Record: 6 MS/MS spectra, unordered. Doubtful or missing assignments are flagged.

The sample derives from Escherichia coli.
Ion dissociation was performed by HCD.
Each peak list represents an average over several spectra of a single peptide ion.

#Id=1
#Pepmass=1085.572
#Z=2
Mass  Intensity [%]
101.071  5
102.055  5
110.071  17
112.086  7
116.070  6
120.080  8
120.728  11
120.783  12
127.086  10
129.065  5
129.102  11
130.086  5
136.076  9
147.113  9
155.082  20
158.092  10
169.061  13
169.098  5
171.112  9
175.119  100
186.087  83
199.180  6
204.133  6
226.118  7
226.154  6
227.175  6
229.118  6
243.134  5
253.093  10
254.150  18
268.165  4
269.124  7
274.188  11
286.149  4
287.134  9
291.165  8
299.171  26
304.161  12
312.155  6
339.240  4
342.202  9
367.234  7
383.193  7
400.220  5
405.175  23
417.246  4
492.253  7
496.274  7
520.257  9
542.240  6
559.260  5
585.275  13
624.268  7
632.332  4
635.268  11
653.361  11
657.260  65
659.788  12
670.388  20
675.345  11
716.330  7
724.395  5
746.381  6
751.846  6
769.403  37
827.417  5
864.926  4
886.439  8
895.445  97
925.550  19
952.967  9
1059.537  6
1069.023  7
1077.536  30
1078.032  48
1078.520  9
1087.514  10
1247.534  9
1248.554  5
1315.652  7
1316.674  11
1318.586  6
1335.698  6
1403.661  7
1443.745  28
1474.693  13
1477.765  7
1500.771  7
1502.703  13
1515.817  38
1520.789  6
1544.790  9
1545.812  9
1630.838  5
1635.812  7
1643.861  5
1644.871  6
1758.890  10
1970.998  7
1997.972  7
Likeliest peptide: GQIIDVTPSLYTVQLAGTSGK with a sodium ion in place of a proton (+21.982 Da) (unlocalised), 0.99
Protein match: Acetolactate synthase isozyme 3 small subunit (ilvH, P00894); Residues: 110-130
Labelled peaks: 169.098 = y1, 226.118 = y2, 492.253 = y10(2+), 1443.745 = y14, 1544.790 = y15, 1643.861 = y16, 1758.890 = y17, 186.087 = b2, 299.171 = b3, 1515.817 = b14, 169.061 = b2-NH3, 158.092 = a2, 101.071 = imm(Q), 136.076 = imm(Y), 1545.812 = y15 M+1, 1644.871 = y16 M+1

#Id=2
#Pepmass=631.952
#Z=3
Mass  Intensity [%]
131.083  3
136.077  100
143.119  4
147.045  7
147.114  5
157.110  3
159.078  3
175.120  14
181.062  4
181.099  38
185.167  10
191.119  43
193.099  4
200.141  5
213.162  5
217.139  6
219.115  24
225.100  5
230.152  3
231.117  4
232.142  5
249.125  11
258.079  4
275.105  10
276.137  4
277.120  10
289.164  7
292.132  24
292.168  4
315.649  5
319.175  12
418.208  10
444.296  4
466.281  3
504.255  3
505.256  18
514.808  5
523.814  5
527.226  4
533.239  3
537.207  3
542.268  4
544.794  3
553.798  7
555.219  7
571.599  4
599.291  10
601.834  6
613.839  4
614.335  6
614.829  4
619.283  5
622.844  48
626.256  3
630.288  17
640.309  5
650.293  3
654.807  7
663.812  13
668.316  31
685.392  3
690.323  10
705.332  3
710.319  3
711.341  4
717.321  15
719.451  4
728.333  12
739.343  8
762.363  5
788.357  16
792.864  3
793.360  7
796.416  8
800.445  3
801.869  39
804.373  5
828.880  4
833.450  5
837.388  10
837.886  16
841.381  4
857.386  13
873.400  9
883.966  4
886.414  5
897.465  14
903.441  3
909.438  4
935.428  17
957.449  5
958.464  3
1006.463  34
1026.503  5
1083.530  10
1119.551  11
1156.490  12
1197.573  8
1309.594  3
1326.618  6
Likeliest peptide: YQFEENGETKYWSGR, 0.99
Labelled peaks: 175.120 = y1, 232.142 = y2, 319.175 = y3, 505.256 = y4, 668.316 = y5, 796.416 = y6, 897.465 = y7, 1026.503 = y8, 1083.530 = y9, 542.268 = y9(2+), 1197.573 = y10, 599.291 = y10(2+), 1326.618 = y11, 663.812 = y11(2+), 728.333 = y12(2+), 801.869 = y13(2+), 292.132 = b2, 157.110 = y1-H2O, 1309.594 = y11-NH3, 654.807 = y11-H2O(2+), 792.864 = y13-H2O(2+), 793.360 = y13-NH3(2+), 857.386 = y14-NH3(2+), 275.105 = b2-NH3, 230.152 = internal-TK, 249.125 = internal-FE-CO, 276.137 = internal-QF, 277.120 = internal-FE, 292.168 = internal-KY, 136.077 = imm(Y)

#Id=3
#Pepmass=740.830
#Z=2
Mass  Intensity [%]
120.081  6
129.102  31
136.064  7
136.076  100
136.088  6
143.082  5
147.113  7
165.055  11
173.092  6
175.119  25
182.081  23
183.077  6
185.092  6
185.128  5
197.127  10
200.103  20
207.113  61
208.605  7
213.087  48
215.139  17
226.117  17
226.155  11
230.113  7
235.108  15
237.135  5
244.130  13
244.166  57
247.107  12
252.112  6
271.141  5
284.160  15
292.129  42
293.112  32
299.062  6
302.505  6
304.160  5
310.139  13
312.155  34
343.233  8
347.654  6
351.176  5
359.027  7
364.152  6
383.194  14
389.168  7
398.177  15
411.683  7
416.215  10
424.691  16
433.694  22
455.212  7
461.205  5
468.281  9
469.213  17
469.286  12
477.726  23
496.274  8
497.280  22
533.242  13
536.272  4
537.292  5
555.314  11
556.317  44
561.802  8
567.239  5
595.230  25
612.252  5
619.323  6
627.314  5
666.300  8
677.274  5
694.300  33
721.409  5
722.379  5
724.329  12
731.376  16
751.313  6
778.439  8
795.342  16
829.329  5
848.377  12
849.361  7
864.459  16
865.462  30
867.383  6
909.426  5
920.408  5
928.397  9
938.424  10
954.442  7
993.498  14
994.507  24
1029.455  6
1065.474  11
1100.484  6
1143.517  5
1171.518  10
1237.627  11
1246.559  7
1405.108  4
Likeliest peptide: YAPDMNHVTAAQY, 0.99
Protein match: Cytochrome bd-II ubiquinol oxidase subunit 1 (appC, P26459); Residues: 360-372
Labelled peaks: 182.081 = y1, 310.139 = y2, 1246.559 = y11, 235.108 = b2, 829.329 = b7, 928.397 = b8, 1029.455 = b9, 1100.484 = b10, 1171.518 = b11, 292.129 = y2-H2O, 293.112 = y2-NH3, 364.152 = y3-NH3, 207.113 = a2, 1143.517 = a11, 226.117 = internal-TAA-H2O, 244.130 = internal-TAA, 271.141 = internal-AAQ, 351.176 = internal-NHV, 595.230 = internal-PDMNH, 694.300 = internal-PDMNHV, 136.076 = imm(Y)

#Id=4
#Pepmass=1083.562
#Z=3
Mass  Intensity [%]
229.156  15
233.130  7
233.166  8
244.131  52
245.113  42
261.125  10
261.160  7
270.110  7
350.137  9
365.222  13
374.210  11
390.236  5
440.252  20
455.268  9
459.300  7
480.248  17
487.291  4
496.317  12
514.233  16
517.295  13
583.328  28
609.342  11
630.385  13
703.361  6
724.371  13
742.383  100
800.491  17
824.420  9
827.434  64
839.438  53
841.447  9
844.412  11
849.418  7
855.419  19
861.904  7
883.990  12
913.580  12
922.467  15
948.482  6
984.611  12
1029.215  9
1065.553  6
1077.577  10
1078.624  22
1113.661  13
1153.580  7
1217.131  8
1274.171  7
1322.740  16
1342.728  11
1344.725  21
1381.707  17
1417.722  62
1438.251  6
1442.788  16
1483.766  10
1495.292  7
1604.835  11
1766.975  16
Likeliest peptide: YPLISELKQILLDTYYGRDYVEGETAAK, 0.90
Protein match: Bifunctional aldehyde-alcohol dehydrogenase AdhE (adhE, P0A9Q7); Residues: 848-875
Labelled peaks: 390.236 = y4, 861.904 = y15(2+), 1217.131 = y21(2+), 1381.707 = y24(2+), 1438.251 = y25(2+), 1029.215 = y27(3+), 261.125 = b2, 374.210 = b3, 487.291 = b4, 703.361 = b6, 233.130 = a2, 459.300 = a4, 1077.577 = p-H2O(3+)

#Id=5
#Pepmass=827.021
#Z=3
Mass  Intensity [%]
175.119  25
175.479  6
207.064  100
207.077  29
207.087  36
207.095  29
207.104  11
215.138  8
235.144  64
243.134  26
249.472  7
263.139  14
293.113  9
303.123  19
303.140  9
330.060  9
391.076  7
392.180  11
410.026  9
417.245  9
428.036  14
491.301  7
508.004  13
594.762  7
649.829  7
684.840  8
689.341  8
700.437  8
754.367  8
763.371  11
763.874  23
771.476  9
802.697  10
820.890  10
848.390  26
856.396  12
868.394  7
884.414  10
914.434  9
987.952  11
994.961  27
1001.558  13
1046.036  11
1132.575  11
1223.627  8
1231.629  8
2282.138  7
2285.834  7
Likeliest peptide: VYEYN[Deamidated]ADS[Phospho]ASC[Carbamidomethyl]HTEAGLILER, 0.60; VYEYN[Deamidated]ADSAS[Phospho]C[Carbamidomethyl]HTEAGLILER, 0.35
Too few site-determining ions to place the modification firmly.
Protein match: Bifunctional glutathionylspermidine synthetase/amidase (gss, P0AES0); Residues: 328-348
Labelled peaks (best match): 175.119 = y1, 417.245 = y3, 700.437 = y6, 771.476 = y7, 1001.558 = y9, 649.829 = y11(2+), 263.139 = b2, 392.180 = b3, 684.840 = y12-NH3(2+), 763.371 = y14-H3PO4(2+), 820.890 = y15-H3PO4(2+), 856.396 = y16-H3PO4(2+), 235.144 = a2

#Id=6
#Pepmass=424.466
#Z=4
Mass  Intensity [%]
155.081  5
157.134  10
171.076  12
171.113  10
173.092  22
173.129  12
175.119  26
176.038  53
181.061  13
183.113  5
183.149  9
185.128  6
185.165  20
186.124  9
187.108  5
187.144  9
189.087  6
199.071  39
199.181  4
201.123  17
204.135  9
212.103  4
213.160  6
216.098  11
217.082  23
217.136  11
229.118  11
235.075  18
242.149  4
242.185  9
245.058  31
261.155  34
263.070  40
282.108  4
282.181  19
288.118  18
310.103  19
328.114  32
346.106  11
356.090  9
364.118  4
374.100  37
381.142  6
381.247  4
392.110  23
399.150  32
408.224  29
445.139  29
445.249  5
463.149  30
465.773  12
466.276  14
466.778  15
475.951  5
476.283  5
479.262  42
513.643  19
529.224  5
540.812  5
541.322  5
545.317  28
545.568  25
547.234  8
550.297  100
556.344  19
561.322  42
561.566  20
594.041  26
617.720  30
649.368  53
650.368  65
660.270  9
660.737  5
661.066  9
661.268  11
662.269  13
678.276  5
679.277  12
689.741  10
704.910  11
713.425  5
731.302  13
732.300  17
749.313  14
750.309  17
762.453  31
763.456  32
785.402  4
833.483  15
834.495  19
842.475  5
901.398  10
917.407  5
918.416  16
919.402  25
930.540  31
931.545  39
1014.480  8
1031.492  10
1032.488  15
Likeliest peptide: ATGTSEM[Oxidation]APALVAAFGGK, 0.95
Protein match: PTS system glucose-specific EIICB component (ptsG, P69786); Residues: 395-412
Labelled peaks: 204.135 = y2, 261.155 = y3, 408.224 = y4, 479.262 = y5, 550.297 = y6, 649.368 = y7, 762.453 = y8, 833.483 = y9, 930.540 = y10, 465.773 = y10(2+), 173.092 = b2, 547.234 = b6, 186.124 = y2-H2O, 187.108 = y2-NH3, 155.081 = b2-H2O, 212.103 = b3-H2O, 529.224 = b6-H2O, 242.149 = internal-VAA, 282.181 = internal-PAL, 346.106 = internal-SEM[Oxidation]-H2O, 364.118 = internal-SEM[Oxidation], 381.247 = internal-PALV, 466.276 = y10(2+) M+1, 466.778 = y10(2+) M+2